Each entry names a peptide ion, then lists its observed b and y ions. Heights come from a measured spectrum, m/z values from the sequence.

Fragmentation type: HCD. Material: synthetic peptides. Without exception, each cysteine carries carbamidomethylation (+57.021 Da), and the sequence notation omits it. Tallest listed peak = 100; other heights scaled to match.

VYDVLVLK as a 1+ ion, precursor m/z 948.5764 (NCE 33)
147.113 9 y1
260.197 17 y2
263.139 11 b2
359.265 24 y3
378.166 100 b3
472.349 20 y4
477.234 57 b4
571.418 12 y5
590.318 77 b5
686.445 5 y6
689.387 21 b6
802.471 1 b7
849.508 2 y7

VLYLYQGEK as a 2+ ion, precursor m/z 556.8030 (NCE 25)
213.160 38 b2
333.177 4 y3
376.223 11 b3
450.727 14 y7 2+
461.235 3 y4
489.307 2 b4
507.269 3 y8 2+
624.299 25 y5
737.383 26 y6
900.446 100 y7
1013.530 10 y8

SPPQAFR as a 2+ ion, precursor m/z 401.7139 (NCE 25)
175.119 2 y1
185.092 18 b2
309.672 20 y5 2+
358.198 35 y6 2+
393.224 5 y3
521.283 8 y4
618.336 100 y5

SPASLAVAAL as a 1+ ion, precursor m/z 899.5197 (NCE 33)
132.102 1 y1
185.092 14 b2
203.139 4 y2
256.129 61 b3
274.176 2 y3
343.161 38 b4
456.245 35 b5
527.282 100 b6
626.351 28 b7
697.388 13 b8
768.425 3 b9

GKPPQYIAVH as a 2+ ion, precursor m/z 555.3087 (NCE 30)
156.077 17 y1
186.124 8 b2
255.145 2 y2
283.176 2 b3
326.182 2 y3
414.224 9 y7 2+
462.751 100 y8 2+
602.330 1 y5
671.351 1 b6
730.388 1 y6
827.441 7 y7
924.494 11 y8
954.541 3 b9

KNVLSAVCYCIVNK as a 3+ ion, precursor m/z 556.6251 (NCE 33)
147.113 20 y1
243.145 8 b2
261.156 48 y2
317.173 2 y5 2+
342.214 9 b3
356.721 3 b7 2+
360.224 38 y3
398.705 5 y6 2+
436.737 2 b8 2+
455.298 11 b4
473.308 24 y4
478.720 15 y7 2+
528.254 3 y8 2+
542.330 13 b5
613.367 100 b6
633.339 51 y5
704.360 2 b12 2+
712.435 44 b7
761.381 1 b13 2+
796.402 53 y6
872.466 9 b8
956.433 42 y7
1035.529 3 b9
1055.501 2 y8
1195.560 3 b10

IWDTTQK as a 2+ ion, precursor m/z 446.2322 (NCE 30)
147.113 5 y1
275.171 11 y2
300.171 13 b2
376.219 14 y3
389.690 1 y6 2+
415.198 1 b3
477.267 28 y4
592.294 99 y5
778.373 100 y6